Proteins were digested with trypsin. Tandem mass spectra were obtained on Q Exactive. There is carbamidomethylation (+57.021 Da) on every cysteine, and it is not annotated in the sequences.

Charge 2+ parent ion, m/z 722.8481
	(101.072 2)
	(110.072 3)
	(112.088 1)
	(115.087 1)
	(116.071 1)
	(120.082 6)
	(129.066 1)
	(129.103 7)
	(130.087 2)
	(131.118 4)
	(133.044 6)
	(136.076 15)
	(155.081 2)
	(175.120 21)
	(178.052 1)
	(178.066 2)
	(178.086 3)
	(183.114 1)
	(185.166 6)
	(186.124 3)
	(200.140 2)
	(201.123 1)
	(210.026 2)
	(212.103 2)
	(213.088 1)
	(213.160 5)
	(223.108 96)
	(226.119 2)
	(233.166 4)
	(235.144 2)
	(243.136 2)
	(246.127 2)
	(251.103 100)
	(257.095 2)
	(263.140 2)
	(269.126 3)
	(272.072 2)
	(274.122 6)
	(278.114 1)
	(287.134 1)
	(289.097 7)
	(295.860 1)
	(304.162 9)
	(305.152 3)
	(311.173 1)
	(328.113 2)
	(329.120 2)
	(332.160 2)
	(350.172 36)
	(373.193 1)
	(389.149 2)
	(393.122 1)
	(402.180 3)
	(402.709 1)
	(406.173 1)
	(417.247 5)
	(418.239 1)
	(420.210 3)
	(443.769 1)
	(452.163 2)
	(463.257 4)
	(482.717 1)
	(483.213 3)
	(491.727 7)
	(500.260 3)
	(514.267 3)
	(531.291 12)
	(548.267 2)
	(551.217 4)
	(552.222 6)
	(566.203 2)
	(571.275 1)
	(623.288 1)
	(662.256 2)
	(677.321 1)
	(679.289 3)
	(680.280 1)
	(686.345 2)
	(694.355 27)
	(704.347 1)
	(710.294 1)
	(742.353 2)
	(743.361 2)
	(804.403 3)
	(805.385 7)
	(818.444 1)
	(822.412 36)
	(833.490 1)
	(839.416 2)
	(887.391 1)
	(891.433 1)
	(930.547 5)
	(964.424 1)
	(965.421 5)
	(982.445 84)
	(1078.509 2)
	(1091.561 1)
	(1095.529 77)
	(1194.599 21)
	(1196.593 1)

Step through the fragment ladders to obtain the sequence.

Taking the precursor at m/z 722.8481 with its charge of 2+, we get a neutral mass of 1443.682 Da.

The y series is read from the C-terminus and starts from water plus a proton (19.018):
y1 175.120: +156.102 = R
y2 304.162: +129.042 = E
y3 417.247: +113.085 = L/I
y4 531.291: +114.044 = N
y5 694.355: +163.064 = Y
y6 822.412: +128.057 = Q
y7 982.445: +160.033 = C(+57.02)
y8 1095.529: +113.084 = L/I
y9 1194.599: +99.070 = V
The gap from the last y ion to the whole peptide (MH+) is 250.09, which corresponds to a gap that may be S + Y (this step gives no order)

b ions in order from the N-terminus, measured from a proton (1.007):
b2 251.103: +250.096 = a gap that may be S + Y (this step gives no order)
b3 350.172: +99.069 = V
b4 463.257: +113.085 = L/I
b5 623.288: +160.031 = C(+57.02)

These steps get as far as {250.096}VLCQYNLER, leaving the gaps open. L = Leu or Ile.

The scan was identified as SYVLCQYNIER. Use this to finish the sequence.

SY weighs 250.095, for the gap of 250.096.
Calculated mass 1443.682 Da; observed 1443.682 Da.

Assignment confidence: confident
Peak annotations: 101.072 (Q immonium) | 112.088 (R-NH3 immonium) | 133.044 (C(cam) immonium) | 136.076 (Y immonium) | 175.120 (y1) | 185.166 (int VL-CO) | 213.160 (int VL) | 223.108 (a2) | 235.144 (int YV-CO) | 243.136 (int IE) | 246.127 (int LC-CO) | 251.103 (b2) | 263.140 (int YV) | 274.122 (int LC) | 278.114 (int YN) | 287.134 (y2-NH3) | 289.097 (int CQ) | 304.162 (y2) | 332.160 (b3-H2O) | 350.172 (b3) | 373.193 (int VLC) | 402.180 (int LCQ) | 402.709 (y6-H2O++) | 406.173 (int QYN) | 417.247 (y3) | 452.163 (int CQY) | 463.257 (b4) | 482.717 (y7-H2O++) | 483.213 (y7-NH3++) | 491.727 (y7++) | 514.267 (y4-NH3) | 531.291 (y4) | 548.267 (y8++) | 566.203 (int CQYN) | 623.288 (b5) | 677.321 (y5-NH3) | 694.355 (y5) | 804.403 (y6-H2O) | 805.385 (y6-NH3) | 822.412 (y6) | 965.421 (y7-NH3) | 982.445 (y7) | 1078.509 (y8-NH3) | 1095.529 (y8) | 1194.599 (y9)